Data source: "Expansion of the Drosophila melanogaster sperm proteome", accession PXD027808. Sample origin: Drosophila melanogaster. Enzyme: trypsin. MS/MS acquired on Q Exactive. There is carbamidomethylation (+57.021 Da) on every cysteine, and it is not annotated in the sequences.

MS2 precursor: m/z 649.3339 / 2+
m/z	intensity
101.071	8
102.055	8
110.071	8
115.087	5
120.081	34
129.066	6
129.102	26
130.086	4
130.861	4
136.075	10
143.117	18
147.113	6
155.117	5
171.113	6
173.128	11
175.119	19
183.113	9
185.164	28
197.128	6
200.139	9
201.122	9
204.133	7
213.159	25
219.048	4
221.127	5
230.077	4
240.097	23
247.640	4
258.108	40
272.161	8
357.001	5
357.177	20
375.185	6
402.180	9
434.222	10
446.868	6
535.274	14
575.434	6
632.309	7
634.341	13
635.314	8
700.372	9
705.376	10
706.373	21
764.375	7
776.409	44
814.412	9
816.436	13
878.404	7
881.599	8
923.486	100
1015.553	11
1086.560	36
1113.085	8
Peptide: SSTVFAAVTTEGK
Estimated confidence: 99%
Formula: C56H92N14O21
Calculated mass: 1296.6561 Da
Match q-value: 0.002
Source protein: Uncharacterized protein, isoform B (Dmel\CG9313, A0A0B4LG18)
Residues: 622-634
Residues whose order the peaks leave open: S1-V4, T10-E11
Fragment matches:
923.486: y9
776.409: y8
258.108: b3-H2O
120.081: F immonium
129.102: y1-H2O
357.177: b4-H2O
143.117: AV-CO internal
535.274: y5
634.341: y6
173.128: TV-CO internal
705.376: y7
434.222: y4
201.122: TV internal
183.113: TV-H2O internal
272.161: AVT internal
102.055: E immonium
204.133: y2
375.185: b4
171.113: AV internal
147.113: y1
130.086: y1-NH3